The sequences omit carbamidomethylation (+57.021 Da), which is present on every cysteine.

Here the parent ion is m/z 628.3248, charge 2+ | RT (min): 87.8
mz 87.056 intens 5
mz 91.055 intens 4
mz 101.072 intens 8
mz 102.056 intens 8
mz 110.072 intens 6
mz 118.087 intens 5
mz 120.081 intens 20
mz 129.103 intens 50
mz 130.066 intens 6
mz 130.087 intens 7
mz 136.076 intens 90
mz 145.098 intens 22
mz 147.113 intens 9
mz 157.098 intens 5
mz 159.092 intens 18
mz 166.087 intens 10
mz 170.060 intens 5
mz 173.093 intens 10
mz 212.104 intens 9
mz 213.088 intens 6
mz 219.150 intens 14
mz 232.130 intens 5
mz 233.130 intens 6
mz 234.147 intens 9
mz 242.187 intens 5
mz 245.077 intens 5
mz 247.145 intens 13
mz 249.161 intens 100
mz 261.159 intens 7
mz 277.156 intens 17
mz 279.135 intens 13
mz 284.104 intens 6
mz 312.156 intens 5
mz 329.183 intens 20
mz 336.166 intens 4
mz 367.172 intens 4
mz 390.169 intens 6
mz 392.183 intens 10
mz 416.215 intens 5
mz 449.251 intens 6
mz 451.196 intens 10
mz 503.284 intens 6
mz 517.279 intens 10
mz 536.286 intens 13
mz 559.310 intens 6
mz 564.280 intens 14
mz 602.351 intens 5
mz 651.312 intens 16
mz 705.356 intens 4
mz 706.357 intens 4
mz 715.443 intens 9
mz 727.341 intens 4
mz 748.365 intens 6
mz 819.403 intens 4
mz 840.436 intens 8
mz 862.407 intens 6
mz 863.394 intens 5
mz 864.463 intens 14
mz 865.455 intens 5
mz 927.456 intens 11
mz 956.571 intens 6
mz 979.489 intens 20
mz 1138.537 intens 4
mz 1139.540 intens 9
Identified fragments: y1 118.09 | y2 232.13 | y3 329.18 | y4 416.22 | y8 864.46 | y9 979.49 | b2 277.16 | b3 392.18 | b6 727.34 | b7 840.44 | b8 927.46 | y3-NH3 312.16 | a2 249.16 | internal-PN 212.10 | internal-DP 213.09 | internal-PTH 336.17 | internal-PTHI 449.25 | internal-DPTH 451.20 | internal-PTHIS 536.29 | immonium N 87.06 | immonium H 110.07 | immonium Y 136.08
Putative peptide: YIDPTHISPNV (0.99)
Molecular formula: C57H86N14O18
Monoisotopic mass: 1254.6245 Da
Bond coverage: 7 of 10
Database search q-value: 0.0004
From protein: Propionyl-CoA carboxylase alpha chain, mitochondrial (NEMVEDRAFT_v1g171935, A7SLP5)
Residues: 395-405
Organism: Nematostella vectensis
Measured neutral mass: 1254.635 Da
Termini: one end was not made by the enzyme

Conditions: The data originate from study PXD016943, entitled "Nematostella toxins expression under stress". The sample derives from Nematostella vectensis. Experimental condition: material: whole polyps (3 females pooled); strain: North Carolina population; treatment: control (20 °C, normal conditions). Digestion protease: trypsin. For these measurements the instrument was Q Exactive and fragmentation was done by HCD.